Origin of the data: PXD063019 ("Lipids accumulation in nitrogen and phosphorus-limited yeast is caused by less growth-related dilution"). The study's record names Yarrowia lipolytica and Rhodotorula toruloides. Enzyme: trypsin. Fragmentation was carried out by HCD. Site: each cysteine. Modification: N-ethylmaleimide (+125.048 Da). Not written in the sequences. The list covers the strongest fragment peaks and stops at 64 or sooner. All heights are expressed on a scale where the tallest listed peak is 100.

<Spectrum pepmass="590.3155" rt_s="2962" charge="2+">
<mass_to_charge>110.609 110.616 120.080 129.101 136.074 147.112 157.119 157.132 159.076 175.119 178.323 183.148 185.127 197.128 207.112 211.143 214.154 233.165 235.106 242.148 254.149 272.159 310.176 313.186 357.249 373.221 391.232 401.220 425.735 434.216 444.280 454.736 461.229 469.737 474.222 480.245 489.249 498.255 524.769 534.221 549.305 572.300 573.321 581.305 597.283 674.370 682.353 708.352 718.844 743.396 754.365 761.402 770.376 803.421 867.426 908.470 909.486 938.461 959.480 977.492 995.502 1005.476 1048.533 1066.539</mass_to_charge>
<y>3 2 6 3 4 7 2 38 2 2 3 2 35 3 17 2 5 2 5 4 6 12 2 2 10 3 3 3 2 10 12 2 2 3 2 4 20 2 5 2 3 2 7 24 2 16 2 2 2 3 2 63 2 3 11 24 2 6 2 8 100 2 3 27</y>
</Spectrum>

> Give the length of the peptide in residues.
Residue count: 11.

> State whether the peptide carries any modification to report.
No, none to report.

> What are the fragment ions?
147.112 y1 +K
357.249 y3 +PI
444.280 y4 +S
573.321 y5 +E
674.370 y6 +T
761.402 y7 +S
908.470 y8 +F
454.736 y8^2
995.502 y9 +S
498.255 y9^2
1066.539 y10 +A
185.127 b2 +LA
272.159 b3 +S
129.101 y1-18
743.396 y7-18
977.492 y9-18
489.249 y9-18^2
1048.533 y10-18
524.769 y10-18^2
254.149 b3-18
401.220 b4-18
157.132 a2
581.305 precursor-18^2
159.076 int(AS)
183.148 int(PI-28)
207.112 int(SF-28)
211.143 int(PI)
235.106 int(SF)
120.080 immonium F

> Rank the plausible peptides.
LASFSTESPIK, 99%

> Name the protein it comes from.
Pre-rRNA-processing protein RIX1 (RHTO0S_02e05864g, A0A061AMX0, Rhodotorula toruloides), residues 320 to 330 (other genes whose proteins hold it: 2).

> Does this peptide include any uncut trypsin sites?
No missed sites.